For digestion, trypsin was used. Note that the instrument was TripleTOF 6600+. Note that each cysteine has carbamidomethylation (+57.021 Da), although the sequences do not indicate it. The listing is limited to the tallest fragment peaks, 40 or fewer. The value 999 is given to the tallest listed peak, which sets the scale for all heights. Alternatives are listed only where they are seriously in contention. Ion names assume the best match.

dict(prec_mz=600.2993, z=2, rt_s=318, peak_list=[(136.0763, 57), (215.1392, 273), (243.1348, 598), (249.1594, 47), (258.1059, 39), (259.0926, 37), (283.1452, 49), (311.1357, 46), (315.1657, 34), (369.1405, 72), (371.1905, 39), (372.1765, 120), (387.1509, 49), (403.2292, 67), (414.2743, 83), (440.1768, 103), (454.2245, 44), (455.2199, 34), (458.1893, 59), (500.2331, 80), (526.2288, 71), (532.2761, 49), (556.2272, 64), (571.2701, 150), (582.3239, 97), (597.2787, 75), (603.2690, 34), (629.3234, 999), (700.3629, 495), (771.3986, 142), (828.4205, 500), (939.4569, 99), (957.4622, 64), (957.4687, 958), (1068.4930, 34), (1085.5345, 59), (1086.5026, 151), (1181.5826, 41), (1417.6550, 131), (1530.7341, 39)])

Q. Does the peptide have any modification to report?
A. None to report.

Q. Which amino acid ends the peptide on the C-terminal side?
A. It is lysine (K).

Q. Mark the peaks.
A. y5 (403.2292), y6 +E (532.2761), y7 +P (629.3234), y7^2 (315.1657), y8 +A (700.3629), y9 +A (771.3986), y10 +G (828.4205), y11 +E (957.4622), y12 +E (1086.5026), b2 +IE (243.1348), b3 +E (372.1765), b5 +GA (500.2331), b6 +A (571.2701), y11-18 (939.4569), y12-18 (1068.4930), a2 (215.1392), int(EGA) (258.1059), int(EE) (259.0926), int(EEGA) (387.1509)

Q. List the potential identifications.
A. IEEGAAPEGGAAK
Confidence: very high, 99%

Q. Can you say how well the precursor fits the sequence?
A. Against the calculated m/z of 600.2988, the error is +0.9 ppm.

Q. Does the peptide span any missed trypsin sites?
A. None.

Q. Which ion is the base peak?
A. The ion observed at m/z 629.3234 is y7. It represents the last 7 residues (PEGGAAK), charge 1+.

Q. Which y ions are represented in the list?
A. y5, y6, y7, y8, y9, y10, y11 and y12.